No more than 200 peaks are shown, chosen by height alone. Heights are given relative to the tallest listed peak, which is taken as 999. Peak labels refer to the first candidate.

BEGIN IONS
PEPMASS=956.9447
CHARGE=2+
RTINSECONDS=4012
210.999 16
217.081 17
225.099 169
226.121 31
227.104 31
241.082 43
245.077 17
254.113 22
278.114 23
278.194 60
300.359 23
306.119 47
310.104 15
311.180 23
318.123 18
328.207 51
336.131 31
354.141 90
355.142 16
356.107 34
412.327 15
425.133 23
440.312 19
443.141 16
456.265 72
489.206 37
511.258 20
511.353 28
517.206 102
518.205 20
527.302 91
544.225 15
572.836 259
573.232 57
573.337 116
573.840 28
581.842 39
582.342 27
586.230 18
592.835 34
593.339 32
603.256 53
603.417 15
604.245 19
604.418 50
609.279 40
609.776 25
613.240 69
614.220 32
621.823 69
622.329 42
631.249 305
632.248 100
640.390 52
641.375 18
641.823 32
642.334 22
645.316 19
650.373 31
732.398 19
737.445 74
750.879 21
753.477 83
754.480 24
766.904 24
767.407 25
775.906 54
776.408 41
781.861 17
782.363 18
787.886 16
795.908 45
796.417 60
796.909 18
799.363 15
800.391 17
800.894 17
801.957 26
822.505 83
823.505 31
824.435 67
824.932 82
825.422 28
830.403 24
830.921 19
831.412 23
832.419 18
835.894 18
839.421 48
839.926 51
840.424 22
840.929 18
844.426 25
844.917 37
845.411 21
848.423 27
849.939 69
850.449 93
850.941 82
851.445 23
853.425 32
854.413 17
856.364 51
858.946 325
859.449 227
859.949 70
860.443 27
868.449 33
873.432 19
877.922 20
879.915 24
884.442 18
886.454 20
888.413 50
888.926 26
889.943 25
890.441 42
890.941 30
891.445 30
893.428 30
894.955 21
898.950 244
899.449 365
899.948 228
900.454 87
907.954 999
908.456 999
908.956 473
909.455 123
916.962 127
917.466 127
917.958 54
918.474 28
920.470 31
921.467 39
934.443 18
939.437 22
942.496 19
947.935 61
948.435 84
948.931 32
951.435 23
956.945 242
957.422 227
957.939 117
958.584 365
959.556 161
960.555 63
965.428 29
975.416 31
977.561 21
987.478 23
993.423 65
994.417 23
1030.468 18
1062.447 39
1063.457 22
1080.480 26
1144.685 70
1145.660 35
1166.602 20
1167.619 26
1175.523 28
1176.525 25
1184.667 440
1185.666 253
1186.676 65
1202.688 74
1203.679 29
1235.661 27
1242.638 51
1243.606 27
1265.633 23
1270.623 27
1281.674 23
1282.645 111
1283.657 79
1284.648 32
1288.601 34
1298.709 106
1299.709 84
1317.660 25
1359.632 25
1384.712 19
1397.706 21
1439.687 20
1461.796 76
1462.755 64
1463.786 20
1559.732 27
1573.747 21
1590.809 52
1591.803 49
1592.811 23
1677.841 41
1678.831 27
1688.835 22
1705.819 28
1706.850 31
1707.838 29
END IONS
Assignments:
y2 +FR[Label:13C(6)]: 328.207
y3 +Q: 456.265
y4 +A: 527.302
y5 +L: 640.390
y6 +L: 753.477
y7 +S[Phospho]: 920.470
y10 +PQH: 1282.645
y10++: 641.823
y12 +YN: 1559.732
y14++ +SE: 888.413
b2 +HS: 225.099
b3 +E: 354.141
b4 +Y: 517.206
b5 +N: 631.249
b7 +PQ: 856.364
b8 +H: 993.423
y2-NH3: 311.180
y7-H3PO4: 822.505
y8-H3PO4: 959.556
y10-H3PO4: 1184.667
y10-NH3: 1265.633
y10-H3PO4++: 592.835
y11-H3PO4: 1298.709
y12-H3PO4: 1461.796
y13-H3PO4: 1590.809
y13-H3PO4++: 795.908
y13-H2O++: 835.894
y14-H3PO4: 1677.841
y14-H3PO4++: 839.421
y14-NH3++: 879.915
b3-H2O: 336.131
b5-H2O: 613.240
b5-NH3: 614.220
b8-H2O: 975.416
b9-H3PO4: 1062.447
b10-H3PO4: 1175.523
b11-H3PO4: 1288.601
b12-H3PO4: 1359.632
a4: 489.206
a5: 603.256
a8: 965.428
prec-H3PO4++: 907.954
prec-H2O++: 947.935
prec-NH3++: 948.435
prec++: 956.945
int. SE: 217.081
int. PQ: 226.121
int. YN: 278.114
b3 M+1: 355.142
b4 M+1: 518.205
y10-H3PO4++ M+1: 593.339
b5 M+1: 632.248
y6 M+1: 754.480
y13-H3PO4++ M+1: 796.417
y7-H3PO4 M+1: 823.505
y14-H3PO4++ M+1: 839.926
y14-H3PO4++ M+2: 840.424
y14-H3PO4++ M+3: 840.929
prec-H3PO4++ M+1: 908.456
prec-H3PO4++ M+2: 908.956
prec-H3PO4++ M+3: 909.455
prec-NH3++ M+1: 948.931
y8-H3PO4 M+1: 960.555
b9-H3PO4 M+1: 1063.457
b10-H3PO4 M+1: 1176.525
y10-H3PO4 M+1: 1185.666
y10-H3PO4 M+2: 1186.676
y10 M+1: 1283.657
y11-H3PO4 M+1: 1299.709
y13-H3PO4 M+1: 1591.803
y13-H3PO4 M+2: 1592.811
y14-H3PO4 M+1: 1678.831
Candidates, best first: {"HSEYNPQHS[Phospho]LLAQFR[Label:13C(6)]": 0.99}
Modifications: phosphorylation on S9 and a heavy SILAC label on R15
Chemical formula: C75[13C]6H120N25O27P
Calculated mass: 1911.8724 Da
Precursor mass error: +1.3 ppm
Matched intensity: 53%
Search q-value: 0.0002
Protein: Mothers against decapentaplegic homolog 1 (SMAD1, Q15797)
Protein's organism: Homo sapiens
Order not shown by the fragments: P6-Q7, F14-R15

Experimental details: This one is from Homo sapiens. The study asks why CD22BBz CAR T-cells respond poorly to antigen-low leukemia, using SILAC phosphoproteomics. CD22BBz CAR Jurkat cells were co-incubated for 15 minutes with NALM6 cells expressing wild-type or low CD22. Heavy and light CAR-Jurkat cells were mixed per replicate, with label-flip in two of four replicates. Experimental condition: strain: Jurkat (CD22BBz CAR clone) co-incubated with NALM6; material: cells; time: 15 min co-incubation; extract: phosphopeptides (TiO2 and Fe-NTA enrichment); fraction: high pH fraction 11. Digestion of the proteins employed trypsin. The mass spectrometer used was Q Exactive HF-X, with HCD as the fragmentation method.